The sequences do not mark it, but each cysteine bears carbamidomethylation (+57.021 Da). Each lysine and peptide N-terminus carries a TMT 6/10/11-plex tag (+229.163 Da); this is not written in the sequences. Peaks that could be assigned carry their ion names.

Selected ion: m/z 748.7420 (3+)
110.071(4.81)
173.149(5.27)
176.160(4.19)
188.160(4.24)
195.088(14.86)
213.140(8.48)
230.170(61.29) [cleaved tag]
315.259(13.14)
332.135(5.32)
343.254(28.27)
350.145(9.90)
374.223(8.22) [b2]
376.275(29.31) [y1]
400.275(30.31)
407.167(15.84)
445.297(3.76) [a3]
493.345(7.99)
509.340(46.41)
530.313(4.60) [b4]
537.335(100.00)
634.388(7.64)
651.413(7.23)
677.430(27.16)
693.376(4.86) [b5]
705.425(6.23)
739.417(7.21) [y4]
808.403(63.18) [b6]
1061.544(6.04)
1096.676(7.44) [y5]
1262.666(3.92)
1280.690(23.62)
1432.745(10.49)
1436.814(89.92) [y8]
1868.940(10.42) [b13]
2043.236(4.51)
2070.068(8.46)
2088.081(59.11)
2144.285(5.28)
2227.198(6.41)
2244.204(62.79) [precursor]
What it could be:
1. GSVGYDPNEKTFDK: 99%
Calculated mass: 2243.2042 Da
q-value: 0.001
Protein match: Propionyl-CoA carboxylase alpha chain, mitochondrial (PCCA, P05165)
Organism: Homo sapiens
Specificity: one end was not made by the enzyme

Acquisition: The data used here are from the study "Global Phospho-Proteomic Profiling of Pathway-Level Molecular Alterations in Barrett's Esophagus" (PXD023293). The origin of the sample is Homo sapiens. Digest: trypsin. These spectra were measured on Q Exactive HF-X. These are deconvoluted peaks, so an ion of higher charge, the precursor included, can appear at its 1+ m/z.